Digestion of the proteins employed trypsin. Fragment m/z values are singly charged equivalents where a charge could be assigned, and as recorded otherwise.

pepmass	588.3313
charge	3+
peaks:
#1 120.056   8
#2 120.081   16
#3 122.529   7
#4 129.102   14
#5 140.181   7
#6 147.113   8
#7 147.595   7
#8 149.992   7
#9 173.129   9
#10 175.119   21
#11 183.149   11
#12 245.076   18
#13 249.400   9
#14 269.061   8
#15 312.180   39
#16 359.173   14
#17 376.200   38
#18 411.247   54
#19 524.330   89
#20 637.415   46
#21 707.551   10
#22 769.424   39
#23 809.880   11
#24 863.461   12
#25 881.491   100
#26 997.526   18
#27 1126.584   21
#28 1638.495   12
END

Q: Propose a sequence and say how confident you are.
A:
1. KNIQLGDIDELLVHR: 0.99

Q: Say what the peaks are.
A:
175.12  y1
245.08  int. DE
312.18  y2
411.25  y3
524.33  y4
637.42  y5
769.42  b7
863.46  y7-H2O
881.49  y7
997.53  b9
1126.58  b10

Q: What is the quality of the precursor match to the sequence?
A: From the calculated m/z, 588.3319, an error of -0.9 ppm follows.

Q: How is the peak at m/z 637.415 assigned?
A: Peak at m/z 637.415, assigned y5: the last 5 residues (LLVHR), charge 1+.

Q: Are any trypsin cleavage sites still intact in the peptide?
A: Number missed: 1, directly after K1.